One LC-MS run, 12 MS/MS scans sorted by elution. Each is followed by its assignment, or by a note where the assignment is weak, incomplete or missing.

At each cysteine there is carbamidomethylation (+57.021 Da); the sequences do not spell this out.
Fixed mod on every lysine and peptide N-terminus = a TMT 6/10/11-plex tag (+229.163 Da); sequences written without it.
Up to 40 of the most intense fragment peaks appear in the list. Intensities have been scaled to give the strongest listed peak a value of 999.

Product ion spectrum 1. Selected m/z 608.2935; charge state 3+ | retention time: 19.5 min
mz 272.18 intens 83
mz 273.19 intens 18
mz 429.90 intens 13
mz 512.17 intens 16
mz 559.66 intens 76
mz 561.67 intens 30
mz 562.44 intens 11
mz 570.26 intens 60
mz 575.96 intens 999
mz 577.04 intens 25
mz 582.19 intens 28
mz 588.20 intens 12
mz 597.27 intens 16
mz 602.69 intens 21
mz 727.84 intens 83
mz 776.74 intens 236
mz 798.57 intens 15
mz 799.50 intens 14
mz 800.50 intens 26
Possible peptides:
* RGS(+79.97)PEEATEREPR 85%
Fragment matches: 272.18 -> y2, 776.74 -> b11²⁺, 727.84 -> b11-H3PO4²⁺, 582.19 -> a3, 575.96 -> precursor-H3PO4³⁺, 602.69 -> precursor-H2O³⁺

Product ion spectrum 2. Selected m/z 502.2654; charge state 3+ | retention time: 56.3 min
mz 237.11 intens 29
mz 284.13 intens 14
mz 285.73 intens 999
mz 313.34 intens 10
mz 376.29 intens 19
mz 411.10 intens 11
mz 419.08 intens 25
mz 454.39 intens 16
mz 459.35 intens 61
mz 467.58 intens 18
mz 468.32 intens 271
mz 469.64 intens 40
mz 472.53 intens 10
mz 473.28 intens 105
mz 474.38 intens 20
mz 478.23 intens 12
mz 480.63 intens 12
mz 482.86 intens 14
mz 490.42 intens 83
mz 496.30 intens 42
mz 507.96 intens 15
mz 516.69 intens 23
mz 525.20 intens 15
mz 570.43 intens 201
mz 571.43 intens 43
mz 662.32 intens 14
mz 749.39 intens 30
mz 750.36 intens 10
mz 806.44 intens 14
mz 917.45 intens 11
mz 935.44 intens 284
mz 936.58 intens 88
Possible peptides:
* T(+79.97)PPGSGEPPK 95%
Fragment matches: 473.28 -> y2, 237.11 -> y2²⁺, 570.43 -> y3, 285.73 -> y3²⁺, 749.39 -> b5, 935.44 -> b7, 468.32 -> b7²⁺, 490.42 -> y8-H2O²⁺, 419.08 -> b7-H3PO4²⁺, 459.35 -> b7-H2O²⁺, 469.64 -> precursor-H3PO4³⁺, 496.30 -> precursor-H2O³⁺, 474.38 -> y2+i, 571.43 -> y3+i, 750.36 -> b5+i, 936.58 -> b7+i

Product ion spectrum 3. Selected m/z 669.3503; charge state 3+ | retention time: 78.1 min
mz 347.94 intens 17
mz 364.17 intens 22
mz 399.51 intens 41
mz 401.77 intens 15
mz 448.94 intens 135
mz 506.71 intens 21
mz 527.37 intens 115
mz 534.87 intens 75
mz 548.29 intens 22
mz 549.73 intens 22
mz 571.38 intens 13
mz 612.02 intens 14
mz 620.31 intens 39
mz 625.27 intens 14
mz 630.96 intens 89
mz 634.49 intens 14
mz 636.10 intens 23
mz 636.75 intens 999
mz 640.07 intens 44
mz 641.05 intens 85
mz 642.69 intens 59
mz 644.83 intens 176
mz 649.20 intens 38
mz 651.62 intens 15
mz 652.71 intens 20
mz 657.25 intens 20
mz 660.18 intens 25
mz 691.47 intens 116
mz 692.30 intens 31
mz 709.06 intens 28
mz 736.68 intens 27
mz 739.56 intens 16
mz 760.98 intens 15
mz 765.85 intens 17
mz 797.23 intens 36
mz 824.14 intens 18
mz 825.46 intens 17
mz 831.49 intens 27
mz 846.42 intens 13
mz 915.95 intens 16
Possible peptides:
* DLS(+79.97)PSEGDVAPPKR 99%
Fragment matches: 399.51 -> y5²⁺, 448.94 -> y6²⁺, 534.87 -> y8²⁺, 691.47 -> y11²⁺, 831.49 -> y13²⁺, 641.05 -> b10²⁺, 527.37 -> b3-H3PO4, 636.75 -> precursor-H3PO4³⁺

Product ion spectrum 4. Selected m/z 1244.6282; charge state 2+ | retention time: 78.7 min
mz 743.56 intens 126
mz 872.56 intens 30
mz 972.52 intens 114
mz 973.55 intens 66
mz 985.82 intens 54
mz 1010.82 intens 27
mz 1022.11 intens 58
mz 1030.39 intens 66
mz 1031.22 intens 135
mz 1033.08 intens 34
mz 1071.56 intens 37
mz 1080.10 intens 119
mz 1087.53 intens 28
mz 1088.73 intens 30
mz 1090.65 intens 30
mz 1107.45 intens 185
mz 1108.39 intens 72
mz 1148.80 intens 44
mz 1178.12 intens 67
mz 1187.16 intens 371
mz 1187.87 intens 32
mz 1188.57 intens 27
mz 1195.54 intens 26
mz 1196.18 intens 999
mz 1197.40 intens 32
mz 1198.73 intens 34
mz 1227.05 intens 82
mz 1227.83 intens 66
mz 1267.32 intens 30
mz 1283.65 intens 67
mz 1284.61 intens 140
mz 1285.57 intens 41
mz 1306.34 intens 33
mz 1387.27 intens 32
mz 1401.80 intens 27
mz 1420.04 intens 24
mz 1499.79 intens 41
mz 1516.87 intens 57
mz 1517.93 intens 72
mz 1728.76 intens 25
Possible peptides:
* TPGPPSSQGS(+79.97)PVDTQPAAQK 45%
* T(+79.97)PGPPSSQGSPVDTQPAAQK 20%
* TPGPPSS(+79.97)QGSPVDTQPAAQK 15%
* TPGPPS(+79.97)SQGSPVDTQPAAQK 10%
Fragment matches, taking the likeliest candidate: 743.56 -> y5, 972.52 -> y7, 1087.53 -> y8, 1187.16 -> y9, 1283.65 -> y10, 1031.22 -> y18²⁺, 1401.80 -> b12, 1516.87 -> b13, 1107.45 -> b10-H3PO4, 1188.57 -> b10-NH3, 1284.61 -> b11-H2O, 1499.79 -> b13-NH3, 1728.76 -> b15-NH3, 1010.82 -> a9, 973.55 -> y7+i, 1108.39 -> b10-H3PO4+i

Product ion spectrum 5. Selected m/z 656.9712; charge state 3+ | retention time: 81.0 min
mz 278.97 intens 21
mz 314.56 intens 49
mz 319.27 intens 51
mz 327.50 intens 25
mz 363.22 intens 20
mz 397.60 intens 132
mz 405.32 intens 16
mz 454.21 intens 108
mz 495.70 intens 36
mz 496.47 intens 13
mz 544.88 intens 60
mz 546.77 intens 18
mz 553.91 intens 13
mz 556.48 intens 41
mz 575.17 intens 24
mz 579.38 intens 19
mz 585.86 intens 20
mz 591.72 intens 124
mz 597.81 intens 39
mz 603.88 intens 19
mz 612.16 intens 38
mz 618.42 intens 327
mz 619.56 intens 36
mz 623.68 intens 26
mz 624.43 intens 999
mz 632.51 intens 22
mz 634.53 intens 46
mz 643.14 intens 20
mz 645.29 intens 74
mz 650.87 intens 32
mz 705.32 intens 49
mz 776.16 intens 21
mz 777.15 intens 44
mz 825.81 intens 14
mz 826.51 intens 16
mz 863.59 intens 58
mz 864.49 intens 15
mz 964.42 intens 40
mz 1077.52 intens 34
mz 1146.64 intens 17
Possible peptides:
* SRT(+79.97)AS(+79.97)LTSAASIDGSR 80%
* S(+79.97)RTAS(+79.97)LTSAASIDGSR 20%
Fragment matches, taking the likeliest candidate: 319.27 -> y3, 634.53 -> y6, 705.32 -> y7, 863.59 -> y9, 964.42 -> y10, 1077.52 -> y11, 1146.64 -> y12-H3PO4, 556.48 -> b3-H3PO4, 278.97 -> b3-H3PO4²⁺, 314.56 -> b4-H3PO4²⁺, 397.60 -> b5-H3PO4²⁺, 454.21 -> b6-H3PO4²⁺, 777.15 -> b13-H3PO4²⁺, 624.43 -> precursor-H3PO4³⁺, 864.49 -> y9+i

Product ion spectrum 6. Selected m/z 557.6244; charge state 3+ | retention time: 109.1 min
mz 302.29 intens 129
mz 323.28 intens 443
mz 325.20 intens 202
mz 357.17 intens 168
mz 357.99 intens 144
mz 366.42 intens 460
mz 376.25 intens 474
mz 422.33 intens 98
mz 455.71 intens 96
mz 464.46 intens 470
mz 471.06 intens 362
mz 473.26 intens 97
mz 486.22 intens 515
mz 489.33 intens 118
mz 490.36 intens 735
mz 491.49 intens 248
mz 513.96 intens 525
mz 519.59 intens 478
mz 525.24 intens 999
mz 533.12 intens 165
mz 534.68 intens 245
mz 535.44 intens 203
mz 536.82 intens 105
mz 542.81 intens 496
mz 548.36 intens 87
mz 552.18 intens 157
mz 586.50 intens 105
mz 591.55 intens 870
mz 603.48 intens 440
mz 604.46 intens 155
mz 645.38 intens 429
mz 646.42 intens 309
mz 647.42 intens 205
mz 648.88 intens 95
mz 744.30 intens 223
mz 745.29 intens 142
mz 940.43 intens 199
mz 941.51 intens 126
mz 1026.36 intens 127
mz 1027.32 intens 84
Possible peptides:
* S(+79.97)ESMPVQLNK 55%
* SES(+79.97)MPVQLNK 45%
Fragment matches, taking the likeliest candidate: 376.25 -> y1, 490.36 -> y2, 603.48 -> y3, 302.29 -> y3²⁺, 366.42 -> y4²⁺, 464.46 -> y6²⁺, 744.30 -> b4, 940.43 -> b6, 471.06 -> b6²⁺, 534.68 -> b7²⁺, 591.55 -> b8²⁺, 473.26 -> y2-NH3, 486.22 -> b7-H3PO4²⁺, 525.24 -> precursor-H3PO4³⁺, 491.49 -> y2+i, 604.46 -> y3+i, 941.51 -> b6+i

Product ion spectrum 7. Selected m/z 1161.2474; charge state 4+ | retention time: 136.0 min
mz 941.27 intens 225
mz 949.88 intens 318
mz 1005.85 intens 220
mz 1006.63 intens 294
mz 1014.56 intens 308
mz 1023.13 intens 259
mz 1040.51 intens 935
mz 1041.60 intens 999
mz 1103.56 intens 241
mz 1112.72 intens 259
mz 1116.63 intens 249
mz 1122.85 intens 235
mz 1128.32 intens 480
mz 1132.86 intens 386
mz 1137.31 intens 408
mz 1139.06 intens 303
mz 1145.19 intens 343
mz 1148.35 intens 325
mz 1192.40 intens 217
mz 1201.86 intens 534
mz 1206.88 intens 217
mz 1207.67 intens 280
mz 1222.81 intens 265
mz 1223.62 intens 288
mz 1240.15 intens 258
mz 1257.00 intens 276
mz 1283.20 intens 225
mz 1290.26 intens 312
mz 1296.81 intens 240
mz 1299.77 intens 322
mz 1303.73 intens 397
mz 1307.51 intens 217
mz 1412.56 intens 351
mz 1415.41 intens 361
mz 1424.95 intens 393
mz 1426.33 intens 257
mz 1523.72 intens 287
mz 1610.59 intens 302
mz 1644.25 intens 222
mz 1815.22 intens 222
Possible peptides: none found

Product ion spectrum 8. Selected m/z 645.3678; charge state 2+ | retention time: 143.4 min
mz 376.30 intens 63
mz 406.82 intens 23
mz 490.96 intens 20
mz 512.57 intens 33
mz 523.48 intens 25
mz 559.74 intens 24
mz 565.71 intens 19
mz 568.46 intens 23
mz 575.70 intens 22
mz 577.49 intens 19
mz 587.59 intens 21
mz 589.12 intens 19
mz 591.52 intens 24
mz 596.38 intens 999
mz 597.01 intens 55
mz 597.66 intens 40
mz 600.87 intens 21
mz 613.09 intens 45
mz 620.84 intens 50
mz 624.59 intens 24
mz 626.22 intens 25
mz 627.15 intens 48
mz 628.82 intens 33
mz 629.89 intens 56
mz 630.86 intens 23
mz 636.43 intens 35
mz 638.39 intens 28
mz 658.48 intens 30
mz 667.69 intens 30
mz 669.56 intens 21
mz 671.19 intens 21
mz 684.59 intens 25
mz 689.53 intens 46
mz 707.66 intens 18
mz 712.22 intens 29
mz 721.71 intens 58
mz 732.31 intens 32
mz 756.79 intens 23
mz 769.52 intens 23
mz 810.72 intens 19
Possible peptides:
* ISS(+79.97)GLFK 50%
* IS(+79.97)SGLFK 40%
Fragment matches, taking the likeliest candidate: 376.30 -> y1, 523.48 -> y2, 669.56 -> b5-H3PO4, 596.38 -> precursor-H3PO4²⁺

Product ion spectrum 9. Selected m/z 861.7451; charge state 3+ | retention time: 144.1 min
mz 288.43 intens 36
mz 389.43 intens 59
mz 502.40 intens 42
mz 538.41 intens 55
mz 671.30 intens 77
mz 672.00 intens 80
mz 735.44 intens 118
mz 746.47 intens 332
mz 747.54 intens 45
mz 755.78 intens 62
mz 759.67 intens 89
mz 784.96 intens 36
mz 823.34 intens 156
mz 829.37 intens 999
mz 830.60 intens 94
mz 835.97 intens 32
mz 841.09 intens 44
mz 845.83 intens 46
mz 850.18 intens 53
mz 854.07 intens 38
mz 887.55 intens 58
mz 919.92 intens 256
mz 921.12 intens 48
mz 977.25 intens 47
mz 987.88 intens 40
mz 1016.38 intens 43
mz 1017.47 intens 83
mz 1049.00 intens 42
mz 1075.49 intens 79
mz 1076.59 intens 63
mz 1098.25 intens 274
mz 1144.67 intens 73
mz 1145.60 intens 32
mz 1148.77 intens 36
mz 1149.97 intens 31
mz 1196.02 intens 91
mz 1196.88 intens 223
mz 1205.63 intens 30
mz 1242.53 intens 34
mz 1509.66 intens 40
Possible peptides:
* ETTGGAPTMS(+79.97)PDLEQEQLTIR 85%
Fragment matches: 288.43 -> y2, 389.43 -> y3, 502.40 -> y4, 759.67 -> y6, 887.55 -> y7, 671.30 -> y11²⁺, 919.92 -> y15²⁺, 746.47 -> b6, 1075.49 -> b9, 1242.53 -> b10, 1098.25 -> b18²⁺, 1148.77 -> b19²⁺, 1144.67 -> b10-H3PO4, 735.44 -> b13-H3PO4²⁺, 1049.00 -> b18-H3PO4²⁺, 1196.02 -> b20-H2O²⁺, 829.37 -> precursor-H3PO4³⁺, 747.54 -> b6+i, 1076.59 -> b9+i, 1145.60 -> b10-H3PO4+i

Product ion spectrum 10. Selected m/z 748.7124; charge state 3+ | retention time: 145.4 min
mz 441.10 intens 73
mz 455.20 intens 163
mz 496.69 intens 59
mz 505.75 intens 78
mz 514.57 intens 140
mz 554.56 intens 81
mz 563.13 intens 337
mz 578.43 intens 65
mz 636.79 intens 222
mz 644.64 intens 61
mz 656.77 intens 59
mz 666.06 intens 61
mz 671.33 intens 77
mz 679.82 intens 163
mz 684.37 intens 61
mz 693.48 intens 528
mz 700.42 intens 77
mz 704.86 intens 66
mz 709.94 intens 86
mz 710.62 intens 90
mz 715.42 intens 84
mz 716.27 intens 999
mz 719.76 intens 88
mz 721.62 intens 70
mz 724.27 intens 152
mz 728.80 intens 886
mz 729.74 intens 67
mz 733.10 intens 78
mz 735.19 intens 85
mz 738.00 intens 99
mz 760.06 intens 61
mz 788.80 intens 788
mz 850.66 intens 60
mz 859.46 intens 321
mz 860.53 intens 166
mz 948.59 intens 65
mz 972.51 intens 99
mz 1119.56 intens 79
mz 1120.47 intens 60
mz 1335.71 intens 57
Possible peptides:
* RS(+79.97)QEVTDFLAPLQTSSR 90%
* RSQEVT(+79.97)DFLAPLQTSSR 10%
Fragment matches, taking the likeliest candidate: 578.43 -> y5, 859.46 -> y8, 972.51 -> y9, 1119.56 -> y10, 1335.71 -> y12, 505.75 -> b6²⁺, 563.13 -> b7²⁺, 636.79 -> b8²⁺, 693.48 -> b9²⁺, 728.80 -> b10²⁺, 948.59 -> b14²⁺, 514.57 -> b7-H3PO4²⁺, 644.64 -> b9-H3PO4²⁺, 684.37 -> b9-H2O²⁺, 679.82 -> b10-H3PO4²⁺, 719.76 -> b10-H2O²⁺, 455.20 -> b2-H3PO4 or b5²⁺, 716.27 -> precursor-H3PO4³⁺, 860.53 -> y8+i, 1120.47 -> y10+i

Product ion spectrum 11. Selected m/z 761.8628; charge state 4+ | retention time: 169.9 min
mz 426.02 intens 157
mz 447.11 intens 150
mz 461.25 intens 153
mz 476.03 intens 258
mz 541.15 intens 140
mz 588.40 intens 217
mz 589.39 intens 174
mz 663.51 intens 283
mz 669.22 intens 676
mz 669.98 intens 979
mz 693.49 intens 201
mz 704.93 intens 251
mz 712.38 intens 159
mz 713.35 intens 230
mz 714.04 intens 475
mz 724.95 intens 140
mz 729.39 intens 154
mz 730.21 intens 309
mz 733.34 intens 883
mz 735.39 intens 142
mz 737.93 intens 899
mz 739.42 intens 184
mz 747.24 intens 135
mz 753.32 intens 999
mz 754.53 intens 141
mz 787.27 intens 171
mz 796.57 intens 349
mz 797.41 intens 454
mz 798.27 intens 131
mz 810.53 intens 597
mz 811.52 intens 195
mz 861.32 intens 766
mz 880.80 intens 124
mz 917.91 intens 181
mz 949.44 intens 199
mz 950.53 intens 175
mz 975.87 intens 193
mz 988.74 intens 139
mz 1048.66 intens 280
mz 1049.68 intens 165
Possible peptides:
* GMYDGPVFDLTTT(+79.97)PKGGT(+79.97)PAGSTR 50%
* GMYDGPVFDLTT(+79.97)TPKGGT(+79.97)PAGSTR 15%
* GMYDGPVFDLTTT(+79.97)PKGGTPAGS(+79.97)TR 5%
* GMYDGPVFDLT(+79.97)TTPKGGT(+79.97)PAGSTR 5%
Fragment matches, taking the likeliest candidate: 588.40 -> y6, 810.53 -> y13²⁺, 861.32 -> y14²⁺, 917.91 -> y15²⁺, 1048.66 -> y17²⁺, 753.32 -> b5, 949.44 -> b7, 735.39 -> b5-H2O

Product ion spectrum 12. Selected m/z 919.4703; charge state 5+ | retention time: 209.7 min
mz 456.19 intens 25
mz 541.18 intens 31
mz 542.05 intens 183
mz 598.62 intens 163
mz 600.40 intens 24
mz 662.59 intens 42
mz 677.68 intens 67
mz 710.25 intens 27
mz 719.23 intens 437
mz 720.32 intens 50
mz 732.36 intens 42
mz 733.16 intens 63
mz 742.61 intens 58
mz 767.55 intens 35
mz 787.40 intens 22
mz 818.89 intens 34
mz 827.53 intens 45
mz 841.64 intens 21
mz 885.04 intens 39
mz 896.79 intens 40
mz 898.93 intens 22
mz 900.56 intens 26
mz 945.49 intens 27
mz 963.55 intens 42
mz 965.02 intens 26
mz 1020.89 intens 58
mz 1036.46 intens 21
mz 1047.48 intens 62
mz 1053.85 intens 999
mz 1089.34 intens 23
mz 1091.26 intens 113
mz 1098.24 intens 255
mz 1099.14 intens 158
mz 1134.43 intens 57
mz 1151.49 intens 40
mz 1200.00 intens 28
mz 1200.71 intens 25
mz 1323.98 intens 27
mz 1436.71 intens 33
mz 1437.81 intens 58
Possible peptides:
* IIPTLEEGLQLPS(+79.97)PTATSQLPLESDAVECLNYQHYK 45%
* IIPTLEEGLQLPSPTATS(+79.97)QLPLESDAVECLNYQHYK 20%
* IIPTLEEGLQLPSPTAT(+79.97)SQLPLESDAVECLNYQHYK 10%
* IIPTLEEGLQLPSPT(+79.97)ATSQLPLESDAVECLNYQHYK 5%
Fragment matches, taking the likeliest candidate: 742.61 -> y9²⁺, 827.53 -> y11²⁺, 885.04 -> y12²⁺, 1098.24 -> y16²⁺, 1091.26 -> y26³⁺, 456.19 -> b2, 767.55 -> b5, 598.62 -> b9²⁺, 1323.98 -> b10, 1436.71 -> b11, 719.23 -> b11²⁺, 787.40 -> y4-NH3

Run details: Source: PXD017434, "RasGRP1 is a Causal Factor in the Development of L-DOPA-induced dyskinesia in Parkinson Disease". The sample was obtained from Mus musculus. Sample details: material: striatum; treatment: L-DOPA; extract: phosphopeptide enrichment (Fe-NTA). Protease for the digest: trypsin. The fragmentation method was CID, and the measurements were made on Orbitrap Fusion. Fragments were measured at unit resolution, so match them within 0.5 m/z.